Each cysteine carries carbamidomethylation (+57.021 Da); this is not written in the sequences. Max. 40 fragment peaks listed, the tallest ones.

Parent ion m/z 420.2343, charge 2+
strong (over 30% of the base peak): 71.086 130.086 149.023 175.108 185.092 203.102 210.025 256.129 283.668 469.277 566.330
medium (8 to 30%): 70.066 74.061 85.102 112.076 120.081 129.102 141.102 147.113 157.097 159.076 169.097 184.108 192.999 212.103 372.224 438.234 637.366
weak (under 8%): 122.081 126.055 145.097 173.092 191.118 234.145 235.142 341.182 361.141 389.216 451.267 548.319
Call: TTAPPPAGK (confidence 0.99)
Modified residues: none | Molecular formula: C37H62N10O12 | Calculated mass: 838.4549 Da | Mass error: -1.0 ppm | Share of listed intensity explained: 68% | Bonds covered: 5 of 8 | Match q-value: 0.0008 | From protein: Uncharacterized protein (PLOB_00001912, A0ABN8Q3T8) | Position in protein: 294-302 | Organism: Porites lobata
Annotation: 70.066 (imm P) | 74.061 (a_1) | 129.102 (y_1-H2O) | 130.086 (y_1-NH3) | 141.102 (int AP-CO) | 145.097 (int TA-CO) | 147.113 (y_1) | 169.097 (int AP) | 173.092 (int TA) | 175.108 (a_2) | 185.092 (b_2-H2O) | 203.102 (b_2) | 235.142 (y_5++) | 256.129 (b_3-H2O) | 283.668 (y_6++) | 372.224 (y_4) | 469.277 (y_5) | 566.330 (y_6) | 637.366 (y_7)

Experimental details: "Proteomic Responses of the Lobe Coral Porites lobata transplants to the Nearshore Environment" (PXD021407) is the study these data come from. Organism of origin: Porites lobata. Sample conditions: material: coral fragment; extract: host S9 post-mitochondrial protein fraction, tryptic digest. Digestion was done with trypsin. Data were collected with HCD fragmentation on Q Exactive.